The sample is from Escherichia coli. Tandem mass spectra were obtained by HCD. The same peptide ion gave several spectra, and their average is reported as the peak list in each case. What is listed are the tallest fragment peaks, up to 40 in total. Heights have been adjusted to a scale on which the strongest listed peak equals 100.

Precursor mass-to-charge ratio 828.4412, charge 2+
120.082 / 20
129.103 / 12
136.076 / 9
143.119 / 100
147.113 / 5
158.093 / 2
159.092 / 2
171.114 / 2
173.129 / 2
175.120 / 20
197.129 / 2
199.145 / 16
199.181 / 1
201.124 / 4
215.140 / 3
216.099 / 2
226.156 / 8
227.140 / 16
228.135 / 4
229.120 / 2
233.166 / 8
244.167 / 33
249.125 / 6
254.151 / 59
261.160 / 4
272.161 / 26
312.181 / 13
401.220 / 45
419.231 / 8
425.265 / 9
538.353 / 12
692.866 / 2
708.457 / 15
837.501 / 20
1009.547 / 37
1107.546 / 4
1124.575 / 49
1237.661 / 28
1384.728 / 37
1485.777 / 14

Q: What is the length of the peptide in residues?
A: 14 residues.

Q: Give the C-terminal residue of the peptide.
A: R = arginine.

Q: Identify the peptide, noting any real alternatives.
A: [Carbamidomethyl]-ITFIDGDEGILLHR
P(correct): 99%

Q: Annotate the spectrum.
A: 175.120: y1, 312.181: y2, 425.265: y3, 538.353: y4, 708.457: y6, 837.501: y7, 1009.547: y9, 1124.575: y10, 1237.661: y11, 1384.728: y12, 692.866: y12(2+), 1485.777: y13, 171.114: b1, 272.161: b2, 419.231: b3, 158.093: y1-NH3, 1107.546: y10-NH3, 254.151: b2-H2O, 401.220: b3-H2O, 143.119: a1, 244.167: a2, 201.124: ID-CO internal, 229.120: ID internal, 233.166: FI-CO internal, 249.125: TF internal, 261.160: FI internal, 120.082: immonium F

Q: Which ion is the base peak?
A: m/z 143.119 is due to a1, that is, the first residue (I), charge 1+, minus CO.